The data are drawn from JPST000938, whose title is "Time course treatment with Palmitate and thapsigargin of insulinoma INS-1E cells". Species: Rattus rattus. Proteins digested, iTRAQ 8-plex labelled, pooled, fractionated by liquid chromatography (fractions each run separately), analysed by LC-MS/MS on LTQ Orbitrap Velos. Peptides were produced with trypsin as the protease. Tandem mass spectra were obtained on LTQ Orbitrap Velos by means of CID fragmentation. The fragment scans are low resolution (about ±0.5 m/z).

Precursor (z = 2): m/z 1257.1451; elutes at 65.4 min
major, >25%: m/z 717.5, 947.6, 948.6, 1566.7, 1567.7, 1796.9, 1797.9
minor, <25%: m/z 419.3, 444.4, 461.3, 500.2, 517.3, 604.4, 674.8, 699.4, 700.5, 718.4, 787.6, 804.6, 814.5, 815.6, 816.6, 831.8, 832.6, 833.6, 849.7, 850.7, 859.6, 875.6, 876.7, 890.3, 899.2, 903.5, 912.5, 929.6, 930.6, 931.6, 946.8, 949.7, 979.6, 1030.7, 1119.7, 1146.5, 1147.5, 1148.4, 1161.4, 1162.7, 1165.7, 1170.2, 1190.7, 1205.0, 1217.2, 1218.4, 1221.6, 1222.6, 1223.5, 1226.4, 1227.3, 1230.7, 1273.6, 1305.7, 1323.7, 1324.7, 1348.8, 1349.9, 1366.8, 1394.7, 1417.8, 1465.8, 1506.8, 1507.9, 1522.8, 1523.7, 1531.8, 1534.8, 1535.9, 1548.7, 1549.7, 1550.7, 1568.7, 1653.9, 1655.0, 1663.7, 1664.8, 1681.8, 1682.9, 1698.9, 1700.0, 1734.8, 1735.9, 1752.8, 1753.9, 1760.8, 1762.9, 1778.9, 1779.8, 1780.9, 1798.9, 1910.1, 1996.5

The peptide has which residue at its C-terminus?
That is arginine (R).

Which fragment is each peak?
b1 (461.3), y4 (517.3), y5 (604.4), y6-H2O (699.4), y6-H2O+i (700.5), y6 (717.5), y6+i (718.4), a6 (804.6), b6-NH3 (815.6), b6-NH3+i (816.6), b6 or y7 (832.6), b7-H2O (929.6), b7-NH3 (930.6), b7-NH3+i (931.6), b7 (947.6), b7+i (948.6), y8 (979.6), b8-H2O (1030.7), b9 (1119.7), y10-H2O (1147.5), a10 (1162.7), y10 (1165.7), b10 (1190.7), y11 (1222.6), y11+i (1223.5), b11-H2O (1273.6), y12-H2O (1305.7), y12 (1323.7), y12+i (1324.7), b12 (1348.8), y13 (1394.7), b13-H2O (1417.8), y14 (1465.8), b14 (1534.8), b14+i (1535.9), y15-NH3 (1549.7), y15-NH3+i (1550.7), y15 (1566.7), y15+i (1567.7), y16 (1681.8), y16+i (1682.9), y17-H2O (1762.9), b16-H2O (1778.9), b16-NH3 (1779.8), b16 (1796.9), b16+i (1797.9), b17 (1910.1)

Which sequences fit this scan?
(itraq8)-RGTGGVDTAATGSVFDISNLDR (confidence 99%)

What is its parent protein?
Creatine kinase U-type, mitochondrial (Ckmt1, Q5BJT9, Rattus norvegicus), residues 354 to 375.